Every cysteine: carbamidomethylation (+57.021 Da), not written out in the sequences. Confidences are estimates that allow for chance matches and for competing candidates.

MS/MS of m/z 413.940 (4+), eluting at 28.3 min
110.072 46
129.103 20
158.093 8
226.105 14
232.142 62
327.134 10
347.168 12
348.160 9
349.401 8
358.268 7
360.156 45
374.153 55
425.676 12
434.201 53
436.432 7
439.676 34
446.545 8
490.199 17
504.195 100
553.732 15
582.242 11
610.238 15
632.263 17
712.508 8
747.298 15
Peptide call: HGDHYHMEVLSDGR 0.99
Formula: C69H101N23O23S
Calculated mass: 1651.7161 Da
Intensity explained: 70%
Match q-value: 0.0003
Protein: Titin (TTN, A0ABM5EUM0)
Residues: 1296-1309
Taxon: Pogona vitticeps
Neutral mass: 1651.731 Da
Marked peaks: b8 2+ (504.195) | y2 (232.142) | b6 2+ (374.153) | y4 (434.201) | imm. H (110.072) | b7 2+ (439.676) | b9 2+ (553.732) | b5 (610.238) | b6 (747.298) | y3 (347.168) | a5 (582.242) | y1-NH3 (158.093)

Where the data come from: Organisms in this study: Anolis carolinensis and Pogona vitticeps. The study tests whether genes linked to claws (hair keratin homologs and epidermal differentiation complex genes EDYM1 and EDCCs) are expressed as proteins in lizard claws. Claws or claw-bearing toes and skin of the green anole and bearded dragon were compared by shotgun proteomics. The sample: material: back skin. Peptides were generated by digestion with trypsin. Fragmentation was carried out by HCD, with Orbitrap Exploris 480 as the instrument.